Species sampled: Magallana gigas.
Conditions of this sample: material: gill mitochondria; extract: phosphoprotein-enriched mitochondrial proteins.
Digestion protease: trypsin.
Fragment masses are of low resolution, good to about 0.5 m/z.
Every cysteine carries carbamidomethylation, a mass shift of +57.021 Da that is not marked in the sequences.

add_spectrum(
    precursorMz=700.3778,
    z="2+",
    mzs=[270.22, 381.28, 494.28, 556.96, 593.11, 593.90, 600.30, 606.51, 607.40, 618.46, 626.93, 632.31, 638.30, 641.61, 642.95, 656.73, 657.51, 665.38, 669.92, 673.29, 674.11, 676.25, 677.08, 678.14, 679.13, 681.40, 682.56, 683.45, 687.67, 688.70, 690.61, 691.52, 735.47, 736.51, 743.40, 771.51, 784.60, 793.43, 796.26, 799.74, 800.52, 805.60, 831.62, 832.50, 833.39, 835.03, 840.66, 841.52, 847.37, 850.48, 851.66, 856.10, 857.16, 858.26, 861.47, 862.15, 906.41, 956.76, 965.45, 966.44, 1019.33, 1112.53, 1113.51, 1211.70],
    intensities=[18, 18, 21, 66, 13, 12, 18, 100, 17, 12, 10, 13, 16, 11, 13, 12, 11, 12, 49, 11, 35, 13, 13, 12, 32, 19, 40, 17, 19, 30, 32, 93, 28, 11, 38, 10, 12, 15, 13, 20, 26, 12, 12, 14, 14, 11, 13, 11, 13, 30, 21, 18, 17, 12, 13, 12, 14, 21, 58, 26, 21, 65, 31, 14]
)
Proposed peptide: STVFDDKILSFK (0.99)
Mods: none | Formula: C65H102N14O20 | Error: +1.1 ppm | Explained intensity: 46% | Bonds covered: 8 of 11 | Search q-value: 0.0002
Peak labels: y10++ 606.51 | precursor-H2O++ 691.52 | y9++ 556.96 | y9 1112.53 | y8 965.45 | y9 iso1 1113.51 | y7 850.48 | y6 735.47 | y8 iso1 966.44 | y7 iso1 851.66 | y4 494.28 | y3 381.28 | b3-H2O 270.22 | y5 607.40 | b7 793.43 | y10 1211.70 | b8 906.41 | y7-H2O 832.50 | b6 665.38 | y6 iso1 736.51